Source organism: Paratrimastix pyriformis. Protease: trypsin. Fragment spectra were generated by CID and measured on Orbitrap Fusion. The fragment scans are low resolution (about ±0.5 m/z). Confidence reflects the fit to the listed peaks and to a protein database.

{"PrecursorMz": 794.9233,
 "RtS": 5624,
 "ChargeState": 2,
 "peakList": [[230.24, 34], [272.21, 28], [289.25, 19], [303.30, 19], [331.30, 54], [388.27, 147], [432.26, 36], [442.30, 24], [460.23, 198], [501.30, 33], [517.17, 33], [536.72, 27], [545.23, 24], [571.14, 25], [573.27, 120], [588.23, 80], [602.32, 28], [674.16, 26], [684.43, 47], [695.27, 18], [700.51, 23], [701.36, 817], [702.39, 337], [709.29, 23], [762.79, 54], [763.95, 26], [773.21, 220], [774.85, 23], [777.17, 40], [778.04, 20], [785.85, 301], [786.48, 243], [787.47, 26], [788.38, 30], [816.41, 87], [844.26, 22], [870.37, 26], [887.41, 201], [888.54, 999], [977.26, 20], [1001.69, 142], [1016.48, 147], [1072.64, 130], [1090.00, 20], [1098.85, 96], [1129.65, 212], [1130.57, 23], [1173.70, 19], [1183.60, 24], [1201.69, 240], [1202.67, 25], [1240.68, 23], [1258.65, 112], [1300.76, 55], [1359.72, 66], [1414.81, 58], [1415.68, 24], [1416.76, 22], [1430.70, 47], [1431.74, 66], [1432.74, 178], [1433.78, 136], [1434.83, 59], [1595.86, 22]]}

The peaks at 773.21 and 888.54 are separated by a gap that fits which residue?
They sit 115.33 apart, and that matches aspartate (D) (residue mass 115.03).

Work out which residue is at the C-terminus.
The residue is arginine (R).

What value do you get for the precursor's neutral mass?
That works out to 1587.832 Da: (m/z − 1.00728) × 2.

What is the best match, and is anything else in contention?
- (tmt)-TELEADIAEVNR, very strong

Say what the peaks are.
272.21	y2-NH3
289.25	y2
303.30	a1
331.30	b1
388.27	y3
432.26	a2
442.30	b2-H2O
460.23	b2
517.17	y4
545.23	a3
571.14	y5-NH3
573.27	b3
588.23	y5
701.36	y6
773.21	b5
785.85	p-H2O^2+
816.41	y7
887.41	y8
888.54	b6
1001.69	b7
1016.48	y9
1072.64	b8
1129.65	y10
1130.57	y10 13C
1173.70	a9
1183.60	b9-H2O
1201.69	b9
1202.67	b9 13C
1240.68	y11-H2O
1258.65	y11
1300.76	b10
1414.81	b11
1415.68	b11 13C

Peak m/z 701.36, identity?
You are looking at y6 at m/z 701.36, which corresponds to the last 6 residues (IAEVNR), charge 1+.

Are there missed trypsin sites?
None.

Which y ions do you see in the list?
y2, y3, y4, y5, y6, y7, y8, y9, y10 and y11.